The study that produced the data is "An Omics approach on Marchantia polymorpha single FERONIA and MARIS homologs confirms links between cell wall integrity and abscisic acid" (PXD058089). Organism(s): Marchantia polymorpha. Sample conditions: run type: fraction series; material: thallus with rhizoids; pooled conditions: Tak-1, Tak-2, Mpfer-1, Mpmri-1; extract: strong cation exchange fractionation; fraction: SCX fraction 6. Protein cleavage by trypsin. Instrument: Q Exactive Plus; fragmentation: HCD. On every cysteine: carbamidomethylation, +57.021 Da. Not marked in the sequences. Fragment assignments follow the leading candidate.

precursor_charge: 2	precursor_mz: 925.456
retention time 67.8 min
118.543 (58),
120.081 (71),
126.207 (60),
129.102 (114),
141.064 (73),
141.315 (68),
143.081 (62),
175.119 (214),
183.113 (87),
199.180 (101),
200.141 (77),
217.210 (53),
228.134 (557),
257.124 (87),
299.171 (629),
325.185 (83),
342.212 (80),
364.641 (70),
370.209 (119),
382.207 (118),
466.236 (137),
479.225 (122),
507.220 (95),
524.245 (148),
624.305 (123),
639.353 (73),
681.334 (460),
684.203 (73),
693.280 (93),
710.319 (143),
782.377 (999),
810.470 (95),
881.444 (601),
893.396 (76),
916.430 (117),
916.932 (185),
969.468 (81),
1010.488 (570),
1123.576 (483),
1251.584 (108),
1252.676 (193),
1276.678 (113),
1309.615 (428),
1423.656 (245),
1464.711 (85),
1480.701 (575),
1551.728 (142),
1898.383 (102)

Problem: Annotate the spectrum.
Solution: imm F = 120.081, internal AA = 143.081, y1 = 175.119, a2 = 200.141, b2 = 228.134, internal NAA = 257.124, b3 = 299.171, a4 = 342.212, b4 = 370.209, y4 = 466.236, b6-NH3 = 524.245, y6 = 624.305, y7 = 681.334, b8-NH3 = 710.319, y8 = 782.377, y9 = 881.444, precursor-NH3^2 = 916.932, b10 = 969.468, y10 = 1010.488, y11 = 1123.576, y13 = 1309.615, y14 = 1423.656, y15 = 1480.701, y16 = 1551.728

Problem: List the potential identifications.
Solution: LNAAGNGELEVTGGTGSFR
Confidence: near certain, 99%
Competing matches: none found

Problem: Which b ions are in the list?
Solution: b2, b3, b4 and b10.

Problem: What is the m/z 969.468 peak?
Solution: Peak m/z 969.468 -> b10: the first 10 residues (LNAAGNGELE), charge 1+.